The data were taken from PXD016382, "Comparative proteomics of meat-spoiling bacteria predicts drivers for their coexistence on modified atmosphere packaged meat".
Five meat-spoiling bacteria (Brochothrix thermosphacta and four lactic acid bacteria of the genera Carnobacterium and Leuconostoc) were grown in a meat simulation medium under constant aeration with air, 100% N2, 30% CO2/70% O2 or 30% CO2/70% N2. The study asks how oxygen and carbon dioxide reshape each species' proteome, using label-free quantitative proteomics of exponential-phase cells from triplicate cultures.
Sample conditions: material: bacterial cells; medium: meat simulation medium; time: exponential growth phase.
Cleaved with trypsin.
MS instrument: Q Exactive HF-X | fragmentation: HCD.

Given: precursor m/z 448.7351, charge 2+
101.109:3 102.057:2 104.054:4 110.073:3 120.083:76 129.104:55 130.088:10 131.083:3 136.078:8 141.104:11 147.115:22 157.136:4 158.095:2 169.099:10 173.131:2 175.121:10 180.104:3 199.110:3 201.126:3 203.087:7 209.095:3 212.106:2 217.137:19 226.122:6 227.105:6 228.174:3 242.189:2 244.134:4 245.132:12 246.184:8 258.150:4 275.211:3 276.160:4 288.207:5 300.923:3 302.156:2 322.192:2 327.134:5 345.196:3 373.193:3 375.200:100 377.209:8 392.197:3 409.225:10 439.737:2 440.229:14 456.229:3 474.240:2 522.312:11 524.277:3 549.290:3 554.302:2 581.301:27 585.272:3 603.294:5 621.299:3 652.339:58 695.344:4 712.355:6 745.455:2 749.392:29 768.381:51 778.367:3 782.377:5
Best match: FPAGFTEK
ID confidence: 99%
Other contenders: none
Modifications: none
Chemical formula: C43H61N9O12
Calculated mass: 895.4440 Da
Precursor mass error: +13.0 ppm
Cleavages seen: 7 of 7
Protein: Sugar-phosphatase (yidA, A0AAW9JZ61)
Position in protein: 170-177
Neutral mass: 895.456 Da
Fragment ions:
375.200  y7++
120.083  immonium F
652.339  y6+
129.104  y1-H2O+
749.392  y7+
581.301  y5+
147.115  y1+
217.137  a2+
245.132  b2+
141.104  int(PA-CO)
169.099  int(PA)
130.088  y1-NH3+
377.209  y3+
226.122  int(PAG)
276.160  y2+
258.150  y2-H2O+
345.196  a4+
524.277  y4+
101.109  immonium K
373.193  b4+
474.240  int(PAGFT)
102.057  immonium E